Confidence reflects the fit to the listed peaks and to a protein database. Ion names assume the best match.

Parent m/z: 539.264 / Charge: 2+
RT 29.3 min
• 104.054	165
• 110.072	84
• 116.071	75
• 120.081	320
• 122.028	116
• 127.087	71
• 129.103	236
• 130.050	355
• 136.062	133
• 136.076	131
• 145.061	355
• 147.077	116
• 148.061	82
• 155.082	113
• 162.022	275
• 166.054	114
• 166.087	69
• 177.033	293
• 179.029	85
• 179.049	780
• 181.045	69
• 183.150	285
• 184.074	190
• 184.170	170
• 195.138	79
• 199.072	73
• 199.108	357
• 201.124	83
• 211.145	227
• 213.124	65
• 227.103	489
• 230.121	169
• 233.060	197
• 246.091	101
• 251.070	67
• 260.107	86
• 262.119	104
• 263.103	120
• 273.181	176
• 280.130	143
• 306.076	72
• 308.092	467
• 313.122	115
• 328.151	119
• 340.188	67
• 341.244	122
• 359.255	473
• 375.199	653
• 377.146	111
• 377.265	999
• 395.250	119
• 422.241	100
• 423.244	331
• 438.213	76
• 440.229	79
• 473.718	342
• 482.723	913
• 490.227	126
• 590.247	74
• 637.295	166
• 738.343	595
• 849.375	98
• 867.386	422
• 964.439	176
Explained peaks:
m/z 148.061: y_1
m/z 375.199: y_3
m/z 490.227: y_4
m/z 637.295: y_5
m/z 738.343: y_6
m/z 867.386: y_7
m/z 964.439: y_8
m/z 482.723: y_8^2+
m/z 211.145: b_2
m/z 340.188: b_3
m/z 130.050: y_1-18
m/z 849.375: y_7-18
m/z 473.718: y_8-18^2+
m/z 183.150: a_2
m/z 328.151: int(PET)
m/z 590.247: int(PETFD)
m/z 120.081: immonium F
Possible sequences: {"LPETFDARE": "very high"}
Calculated monoisotopic mass: 1076.5138 Da
Explained intensity: 36%
Cleavages seen: 7 of 8
Protein match: Cathepsin B (Ctsb, P10605)

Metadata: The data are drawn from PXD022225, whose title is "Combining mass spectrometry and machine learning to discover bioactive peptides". Organism(s): Mus musculus. Recorded for this sample: material: liver; strain: C57BL/KS; genotype: Lepr db/+; health: lean control; time: age 15 weeks. The samples were not digested with a protease. Fragment ions were generated by HCD.